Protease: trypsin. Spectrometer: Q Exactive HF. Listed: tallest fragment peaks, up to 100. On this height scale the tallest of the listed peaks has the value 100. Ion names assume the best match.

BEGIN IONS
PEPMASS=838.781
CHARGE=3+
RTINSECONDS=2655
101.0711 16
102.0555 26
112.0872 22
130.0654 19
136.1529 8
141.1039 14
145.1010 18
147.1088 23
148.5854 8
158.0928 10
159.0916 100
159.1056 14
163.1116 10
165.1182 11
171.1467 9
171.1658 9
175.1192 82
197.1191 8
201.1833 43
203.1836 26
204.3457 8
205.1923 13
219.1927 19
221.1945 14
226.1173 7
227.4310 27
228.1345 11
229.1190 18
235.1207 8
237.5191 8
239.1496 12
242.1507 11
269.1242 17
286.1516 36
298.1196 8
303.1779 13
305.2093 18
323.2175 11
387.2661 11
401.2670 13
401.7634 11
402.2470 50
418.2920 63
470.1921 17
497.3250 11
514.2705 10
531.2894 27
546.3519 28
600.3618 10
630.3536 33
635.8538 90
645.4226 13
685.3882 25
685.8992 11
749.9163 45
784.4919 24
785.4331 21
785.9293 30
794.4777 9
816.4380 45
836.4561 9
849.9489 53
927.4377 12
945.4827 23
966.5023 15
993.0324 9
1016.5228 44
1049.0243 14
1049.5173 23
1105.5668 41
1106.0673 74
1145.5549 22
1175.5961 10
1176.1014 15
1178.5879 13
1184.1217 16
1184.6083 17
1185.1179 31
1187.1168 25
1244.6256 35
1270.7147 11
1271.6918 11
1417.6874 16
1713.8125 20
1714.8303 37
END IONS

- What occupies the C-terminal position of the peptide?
  Arginine, symbol R.

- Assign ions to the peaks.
  * 101.0711 = immonium Q
* 102.0555 = immonium E
* 112.0872 = immonium R-NH3
* 158.0928 = y(1)-NH3
* 159.0916 = immonium W
* 175.1192 = y(1)
* 228.1345 = internal-QV
* 229.1190 = internal-VE
* 286.1516 = y(2)-NH3
* 303.1779 = y(2)
* 401.2670 = b(4)²⁺
* 402.2470 = y(3)
* 418.2920 = b(1)
* 470.1921 = internal-PAEGD
* 514.2705 = y(4)-NH3
* 531.2894 = y(4)
* 546.3519 = b(2)
* 630.3536 = y(5)
* 635.8538 = b(9)²⁺
* 645.4226 = b(3)
* 685.3882 = b(10)²⁺
* 749.9163 = b(11)²⁺
* 784.4919 = b(4)-NH3
* 785.4331 = b(12)²⁺
* 785.9293 = b(12)²⁺+i
* 816.4380 = y(6)
* 849.9489 = b(13)²⁺
* 945.4827 = y(7)
* 1016.5228 = y(8)
* 1049.0243 = y(18)²⁺
* 1049.5173 = y(18)²⁺+i
* 1145.5549 = y(9)
* 1244.6256 = y(10)
* 1270.7147 = b(9)
* 1713.8125 = y(15)
* 1714.8303 = y(15)+i

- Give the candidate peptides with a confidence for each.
  - [+304.2054]-LQVRPAEGDVEAEWVEVQR [firm, 99%]